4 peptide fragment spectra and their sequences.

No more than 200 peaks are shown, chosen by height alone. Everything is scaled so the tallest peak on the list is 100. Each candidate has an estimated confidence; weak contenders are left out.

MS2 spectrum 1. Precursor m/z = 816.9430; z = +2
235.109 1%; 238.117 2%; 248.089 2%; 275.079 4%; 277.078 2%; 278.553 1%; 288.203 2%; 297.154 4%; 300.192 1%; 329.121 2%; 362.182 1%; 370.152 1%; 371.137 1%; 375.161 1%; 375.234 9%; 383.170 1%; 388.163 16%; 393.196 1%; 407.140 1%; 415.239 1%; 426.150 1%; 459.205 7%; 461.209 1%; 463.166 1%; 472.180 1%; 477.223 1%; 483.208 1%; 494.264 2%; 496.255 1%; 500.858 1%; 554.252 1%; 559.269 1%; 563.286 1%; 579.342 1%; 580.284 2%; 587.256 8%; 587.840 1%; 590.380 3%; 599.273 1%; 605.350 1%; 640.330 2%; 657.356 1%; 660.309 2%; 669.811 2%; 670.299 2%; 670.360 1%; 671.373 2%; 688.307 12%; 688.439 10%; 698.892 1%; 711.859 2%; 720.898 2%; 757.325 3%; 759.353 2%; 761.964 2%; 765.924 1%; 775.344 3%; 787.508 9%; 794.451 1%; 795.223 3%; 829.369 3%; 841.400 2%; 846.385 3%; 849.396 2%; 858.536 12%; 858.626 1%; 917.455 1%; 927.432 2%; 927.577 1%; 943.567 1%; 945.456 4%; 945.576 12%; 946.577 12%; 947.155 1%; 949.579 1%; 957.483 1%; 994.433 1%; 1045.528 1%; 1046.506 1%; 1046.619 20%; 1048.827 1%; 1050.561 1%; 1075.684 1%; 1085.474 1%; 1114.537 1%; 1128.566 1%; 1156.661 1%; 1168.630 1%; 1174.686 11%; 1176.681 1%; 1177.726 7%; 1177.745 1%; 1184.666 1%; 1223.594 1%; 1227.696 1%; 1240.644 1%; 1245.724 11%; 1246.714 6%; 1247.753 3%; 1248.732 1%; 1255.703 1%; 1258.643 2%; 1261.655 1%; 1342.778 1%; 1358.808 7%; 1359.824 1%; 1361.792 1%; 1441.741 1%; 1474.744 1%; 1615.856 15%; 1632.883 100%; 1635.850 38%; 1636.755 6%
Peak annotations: 288.203: y2 | 375.234: y3 | 688.439: y5 | 787.508: y6 | 858.536: y7 | 945.576: y8 | 1046.619: y9 | 1174.686: y10 | 587.840: y10^2 | 1245.724: y11 | 1358.808: y12 | 275.079: b2 | 388.163: b3 | 459.205: b4 | 587.256: b5 | 688.307: b6 | 775.344: b7 | 846.385: b8 | 945.456: b9 | 1258.643: b11 | 927.577: y8-H2O | 1156.661: y10-H2O | 579.342: y10-NH3^2 | 1227.696: y11-H2O | 370.152: b3-H2O | 371.137: b3-NH3 | 670.299: b6-H2O | 757.325: b7-H2O | 927.432: b9-H2O | 1240.644: b11-H2O | 1441.741: b13-NH3 | 559.269: a5 | 917.455: a9 | 1632.883: p | 946.577: y8 isotope
Possible sequences:
1) NC[+57.0215]IAQTSAVVK[+86.0368]SLR	0.90
PTMs: carbamidomethylation on C2 and hydroxyisobutyrylation on K11
Molecular formula: C68H121N21O23S
Precursor error: +3.0 ppm
Residues the ladder does not order: N1-C2, V10-K11, L13-R14

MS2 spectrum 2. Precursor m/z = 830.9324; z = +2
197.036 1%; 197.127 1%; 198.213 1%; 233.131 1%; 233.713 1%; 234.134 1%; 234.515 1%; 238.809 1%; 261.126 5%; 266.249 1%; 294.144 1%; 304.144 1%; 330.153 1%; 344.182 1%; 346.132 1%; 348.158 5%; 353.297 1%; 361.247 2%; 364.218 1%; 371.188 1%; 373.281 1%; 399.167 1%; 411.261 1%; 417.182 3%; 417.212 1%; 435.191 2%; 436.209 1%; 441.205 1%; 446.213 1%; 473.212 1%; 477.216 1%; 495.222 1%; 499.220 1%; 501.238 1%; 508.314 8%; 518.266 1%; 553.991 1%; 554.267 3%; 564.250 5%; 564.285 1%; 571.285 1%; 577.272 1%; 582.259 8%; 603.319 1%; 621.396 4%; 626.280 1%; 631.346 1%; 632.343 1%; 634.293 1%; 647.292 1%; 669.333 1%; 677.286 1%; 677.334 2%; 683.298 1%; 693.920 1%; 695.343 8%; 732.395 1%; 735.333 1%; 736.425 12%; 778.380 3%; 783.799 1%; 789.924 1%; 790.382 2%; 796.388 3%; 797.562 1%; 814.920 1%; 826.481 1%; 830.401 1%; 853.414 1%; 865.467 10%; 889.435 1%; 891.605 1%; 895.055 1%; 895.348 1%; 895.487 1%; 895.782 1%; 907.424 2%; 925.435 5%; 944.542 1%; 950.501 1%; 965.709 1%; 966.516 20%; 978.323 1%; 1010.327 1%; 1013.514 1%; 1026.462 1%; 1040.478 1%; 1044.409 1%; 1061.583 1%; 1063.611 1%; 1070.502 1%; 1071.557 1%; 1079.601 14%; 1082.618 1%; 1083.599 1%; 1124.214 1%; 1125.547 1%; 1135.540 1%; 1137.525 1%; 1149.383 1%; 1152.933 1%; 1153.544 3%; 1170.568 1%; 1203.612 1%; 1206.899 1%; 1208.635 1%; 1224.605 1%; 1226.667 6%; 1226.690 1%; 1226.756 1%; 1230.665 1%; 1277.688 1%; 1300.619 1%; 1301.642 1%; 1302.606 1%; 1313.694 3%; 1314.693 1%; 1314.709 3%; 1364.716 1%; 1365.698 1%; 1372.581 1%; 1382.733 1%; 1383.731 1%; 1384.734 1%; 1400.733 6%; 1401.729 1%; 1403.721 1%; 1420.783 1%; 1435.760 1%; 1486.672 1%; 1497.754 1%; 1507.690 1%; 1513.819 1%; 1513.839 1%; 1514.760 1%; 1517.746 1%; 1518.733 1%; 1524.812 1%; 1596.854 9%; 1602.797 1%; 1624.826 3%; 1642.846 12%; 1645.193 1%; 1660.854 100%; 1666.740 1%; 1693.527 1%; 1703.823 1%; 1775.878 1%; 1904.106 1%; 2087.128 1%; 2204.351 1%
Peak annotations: 361.247: y2 | 508.314: y3 | 621.396: y4 | 736.425: y5 | 865.467: y6 | 966.516: y7 | 1079.601: y8 | 1226.667: y9 | 1313.694: y10 | 1400.733: y11 | 1513.819: y12 | 261.126: b2 | 348.158: b3 | 435.191: b4 | 582.259: b5 | 695.343: b6 | 796.388: b7 | 925.435: b8 | 1153.544: b10 | 1300.619: b11 | 1061.583: y8-H2O | 1382.733: y11-H2O | 197.127: b2-CH4SO | 417.182: b4-H2O | 564.250: b5-H2O | 631.346: b6-CH4SO | 677.334: b6-H2O | 732.395: b7-CH4SO | 778.380: b7-H2O | 907.424: b8-H2O | 1135.540: b10-H2O | 233.131: a2 | 554.267: a5 | 1125.547: a10 | 1660.854: p | 344.182: internal LTE | 234.134: a2 isotope | 1314.693: y10 isotope | 1383.731: y11-H2O isotope | 1384.734: y11-H2O 2nd isotope | 1401.729: y11 isotope
Possible sequences:
1) M[+15.9949]LSSFLTEDLFK[+86.0368]K	0.90
PTMs: oxidation on M1 and hydroxyisobutyrylation on K12
Molecular formula: C76H121N15O24S
Precursor error: +4.4 ppm
Residues the ladder does not order: K12-K13

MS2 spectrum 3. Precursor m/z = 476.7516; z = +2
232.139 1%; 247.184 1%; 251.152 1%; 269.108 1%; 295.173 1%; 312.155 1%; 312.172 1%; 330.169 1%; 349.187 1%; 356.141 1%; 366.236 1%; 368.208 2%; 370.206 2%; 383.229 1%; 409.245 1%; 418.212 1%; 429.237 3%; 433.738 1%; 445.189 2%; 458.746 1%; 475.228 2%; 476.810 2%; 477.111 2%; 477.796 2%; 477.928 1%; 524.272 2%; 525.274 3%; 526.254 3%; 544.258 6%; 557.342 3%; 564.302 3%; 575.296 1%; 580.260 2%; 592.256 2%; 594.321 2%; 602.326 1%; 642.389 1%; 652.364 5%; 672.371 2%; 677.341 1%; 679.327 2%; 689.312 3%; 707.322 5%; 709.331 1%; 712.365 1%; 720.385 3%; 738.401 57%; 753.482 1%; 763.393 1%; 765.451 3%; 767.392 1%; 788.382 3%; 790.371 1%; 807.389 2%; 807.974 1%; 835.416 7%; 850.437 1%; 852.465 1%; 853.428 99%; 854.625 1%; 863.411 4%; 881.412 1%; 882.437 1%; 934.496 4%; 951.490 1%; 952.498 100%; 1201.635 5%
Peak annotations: 409.245: y3 | 524.272: y4 | 738.401: y5 | 853.428: y6 | 429.237: b3 | 544.258: b4 | 707.322: b5 | 720.385: y5-H2O | 835.416: y6-H2O | 418.212: y6-H2O^2 | 526.254: b4-H2O | 689.312: b5-H2O | 788.382: b6-H2O | 679.327: a5 | 952.498: p | 445.189: internal DK[+86.0368]D
Possible sequences:
1) VDK[+86.0368]DYVK	0.85
PTMs: hydroxyisobutyrylation on K3
Molecular formula: C43H69N9O15
Precursor error: -2.8 ppm
Residues the ladder does not order: V6-K7

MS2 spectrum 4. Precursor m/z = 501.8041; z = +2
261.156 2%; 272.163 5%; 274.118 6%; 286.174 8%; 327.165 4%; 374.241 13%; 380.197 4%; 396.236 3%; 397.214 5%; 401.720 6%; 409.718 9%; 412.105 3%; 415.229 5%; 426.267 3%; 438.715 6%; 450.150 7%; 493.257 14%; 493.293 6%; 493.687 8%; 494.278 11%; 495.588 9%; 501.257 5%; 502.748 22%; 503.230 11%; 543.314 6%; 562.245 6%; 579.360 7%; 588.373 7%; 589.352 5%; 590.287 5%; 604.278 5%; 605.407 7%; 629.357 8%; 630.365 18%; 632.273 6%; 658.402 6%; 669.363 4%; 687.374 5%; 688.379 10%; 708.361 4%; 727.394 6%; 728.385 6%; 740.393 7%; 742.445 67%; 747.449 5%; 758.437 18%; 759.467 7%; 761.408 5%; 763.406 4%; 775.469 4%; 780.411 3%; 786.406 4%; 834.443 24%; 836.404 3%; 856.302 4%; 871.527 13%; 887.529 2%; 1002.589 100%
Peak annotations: 415.229: y4 | 629.357: y5 | 261.156: b2 | 374.241: b3 | 588.373: b4 | 742.445: b6 | 397.214: y4-H2O | 286.174: b4-NH3^2 | 1002.589: p
Possible sequences:
1) FLLK[+86.0368]GPNK	0.90
PTMs: hydroxyisobutyrylation on K4
Molecular formula: C48H79N11O12
Precursor error: +2.7 ppm
Residues the ladder does not order: F1-L2, G5-P6, N7-K8

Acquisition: Organism of origin: Mus musculus. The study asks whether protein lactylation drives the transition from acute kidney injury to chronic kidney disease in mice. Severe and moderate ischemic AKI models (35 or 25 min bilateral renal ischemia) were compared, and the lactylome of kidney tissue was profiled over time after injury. Digestion enzyme: trypsin. Instrument of acquisition: timsTOF Pro. These are deconvoluted peaks, so an ion of higher charge, the precursor included, can appear at its 1+ m/z.